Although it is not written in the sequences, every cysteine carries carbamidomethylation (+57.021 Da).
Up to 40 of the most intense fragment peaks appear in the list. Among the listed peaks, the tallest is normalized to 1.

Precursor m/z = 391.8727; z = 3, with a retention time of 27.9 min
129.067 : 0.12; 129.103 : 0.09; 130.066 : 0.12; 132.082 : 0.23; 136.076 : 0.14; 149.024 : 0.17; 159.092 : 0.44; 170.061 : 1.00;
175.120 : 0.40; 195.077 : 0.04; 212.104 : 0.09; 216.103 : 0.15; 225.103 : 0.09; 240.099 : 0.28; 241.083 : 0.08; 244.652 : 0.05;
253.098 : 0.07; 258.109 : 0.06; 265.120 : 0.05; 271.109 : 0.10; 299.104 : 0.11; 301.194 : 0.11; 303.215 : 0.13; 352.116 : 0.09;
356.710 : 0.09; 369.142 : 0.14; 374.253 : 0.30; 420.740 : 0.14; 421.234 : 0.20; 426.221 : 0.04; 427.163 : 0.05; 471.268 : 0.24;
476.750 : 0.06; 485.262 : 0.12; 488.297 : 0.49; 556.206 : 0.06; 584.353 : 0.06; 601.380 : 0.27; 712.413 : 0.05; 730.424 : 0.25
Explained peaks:
immonium W: 159.09
y1: 175.12
internal EQ-H2O: 240.10
y4(2+): 244.65
internal EQ: 258.11
y5(2+): 301.19
y2: 303.22
y6-H2O(2+): 356.71
y3: 374.25
y7-H2O(2+): 420.74
y7-NH3(2+): 421.23
b3-NH3: 427.16
y4-NH3: 471.27
y8-H2O(2+): 485.26
y4: 488.30
b4-NH3: 556.21
y5-NH3: 584.35
y5: 601.38
y6-H2O: 712.41
y6: 730.42
Best hit: WEQELNAKR
Confidence: 99%
Mods: none | Monoisotopic mass: 1172.5938 Da | Share of listed intensity explained: 56% | Backbone bonds with an ion: 6 of 8 | Organism: Homo sapiens | Precursor neutral mass: 1172.596 Da | Residues the ladder does not order: W1-Q3

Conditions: The specimen is from Homo sapiens. Peptides were generated by digestion with trypsin. Fragmentation | HCD.